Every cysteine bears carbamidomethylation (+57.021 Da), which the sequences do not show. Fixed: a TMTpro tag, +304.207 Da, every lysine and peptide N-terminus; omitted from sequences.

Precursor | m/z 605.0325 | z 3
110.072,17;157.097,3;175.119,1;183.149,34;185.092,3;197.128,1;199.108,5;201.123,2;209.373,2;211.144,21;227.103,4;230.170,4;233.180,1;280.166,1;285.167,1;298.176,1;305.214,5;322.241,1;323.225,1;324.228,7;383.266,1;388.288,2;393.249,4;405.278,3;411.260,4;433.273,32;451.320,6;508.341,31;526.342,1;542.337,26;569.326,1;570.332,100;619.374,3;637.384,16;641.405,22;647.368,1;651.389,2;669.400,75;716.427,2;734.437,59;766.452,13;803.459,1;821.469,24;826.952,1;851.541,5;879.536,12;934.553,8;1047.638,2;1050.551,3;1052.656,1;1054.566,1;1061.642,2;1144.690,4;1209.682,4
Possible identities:
- QHVPILSPEGK (99%)
Formula: C70[13C]14H139N17[15N]4O22; Calculated monoisotopic mass: 1812.0755 Da; Mass error: +0.1 ppm; Share of listed intensity explained: 94%; Bonds covered: 10 of 10; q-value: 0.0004; Species: Python bivittatus; Measured neutral mass: 1812.076 Da; Residues whose order the peaks leave open: none
Peak annotations:
110.072 imm. H
157.097 internal SP-CO
183.149 internal PI-CO
185.092 internal SP
197.128 internal VP
199.108 internal PE-CO
201.123 internal LS
211.144 internal PI
227.103 internal PE
280.166 internal LSP-H2O
298.176 internal LSP
305.214 whole tag
324.228 internal PIL
405.278 a1
411.260 internal PILS
433.273 b1
451.320 y1
508.341 y2
542.337 a2
570.332 b2
619.374 y3-H2O
637.384 y3
641.405 a3
651.389 b3-H2O
669.400 b3
716.427 y4-H2O
734.437 y4
766.452 b4
803.459 y5-H2O
821.469 y5
851.541 a5
879.536 b5
934.553 y6
1047.638 y7
1061.642 b7-H2O
1144.690 y8

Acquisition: Derived from Python bivittatus. Ventricle lysed in SDS buffer, reduced/alkylated, SP3 digestion with Lys-C/trypsin, TMTpro 16-plex labelling, high-pH reversed-phase fractionation into 12 fractions, nano C18 LC on Q Exactive HF-X, HCD MS2 data-dependent top-15. Recorded for this sample: material: heart ventricle tissue; mixed: pooled feeding timepoints (TMT multiplex). Proteins were cut into peptides with trypsin. Acquisition was done on Q Exactive HF-X. Fragment m/z values are singly charged equivalents where a charge could be assigned, and as recorded otherwise.